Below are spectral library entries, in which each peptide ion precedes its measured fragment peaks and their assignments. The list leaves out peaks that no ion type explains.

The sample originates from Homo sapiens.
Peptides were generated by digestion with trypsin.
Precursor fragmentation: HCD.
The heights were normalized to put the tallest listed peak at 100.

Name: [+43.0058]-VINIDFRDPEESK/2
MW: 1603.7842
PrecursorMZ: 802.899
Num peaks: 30
129.102 40 y1-H2O
130.086 17 y1-NH3
143.081 71 b1
147.113 35 y1
200.140 21 internal IN-CO
227.103 15 internal PE
228.134 46 internal IN
234.145 77 y2
256.165 44 b2
345.176 26 y3-H2O
356.145 28 internal PEE
363.187 16 y3
370.208 27 b3
419.203 22 internal DFR
504.244 20 y8++
571.274 14 y5-H2O
589.283 100 y5
675.322 24 y11++
731.862 23 y12++
999.486 22 b8-NH3
1007.480 79 y8
1016.516 52 b8
1105.488 13 y9-NH3
1122.506 66 y9
1235.593 28 y10
1332.609 15 y11-NH3
1349.630 73 y11
1371.656 15 b11
1462.718 14 y12
1463.709 14 y12 M+1
Estimated confidence: 0.99